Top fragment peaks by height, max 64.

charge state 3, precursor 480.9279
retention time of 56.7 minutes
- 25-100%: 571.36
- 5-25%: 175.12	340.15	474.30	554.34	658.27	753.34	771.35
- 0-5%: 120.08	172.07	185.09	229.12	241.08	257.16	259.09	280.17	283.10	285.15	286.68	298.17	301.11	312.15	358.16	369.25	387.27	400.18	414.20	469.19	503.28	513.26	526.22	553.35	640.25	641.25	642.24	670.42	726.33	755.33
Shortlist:
- EEVEGNIVPSLVR: 99%
PTMs: none
Formula: C62H105N17O22
Calculated monoisotopic mass: 1439.7620 Da
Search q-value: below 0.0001
Taxon: Sordaria macrospora
Neutral mass: 1439.762 Da
Peak labels:
mz,ion
172.07,int. GN
175.12,y1
185.09,int. PS
229.12,int. EV
241.08,b2-H2O
257.16,y2-NH3
259.09,b2
280.17,int. PSL-H2O
283.10,int. EGN-H2O
285.15,int. GNI
298.17,int. PSL
301.11,int. EGN
340.15,b3-H2O
358.16,b3
387.27,y3
400.18,int. VEGN
414.20,int. EGNI
469.19,b4-H2O
474.30,y4
526.22,b5-H2O
553.35,y5-H2O
571.36,y5
640.25,b6-H2O
641.25,b6-NH3
658.27,b6
670.42,y6
753.34,b7-H2O
771.35,b7

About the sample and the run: The specimen is from Sordaria macrospora. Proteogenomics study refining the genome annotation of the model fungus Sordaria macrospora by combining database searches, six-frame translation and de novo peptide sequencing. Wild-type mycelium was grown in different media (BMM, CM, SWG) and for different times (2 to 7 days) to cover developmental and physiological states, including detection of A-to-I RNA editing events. Recorded for this sample: strain: R19027 (wild type); genotype: wild type; genome: PRJNA391581; material: mycelium; time: 7 days; medium: BMM liquid medium; method: trypsin digestion, pH 8. Enzyme used for proteolysis: trypsin.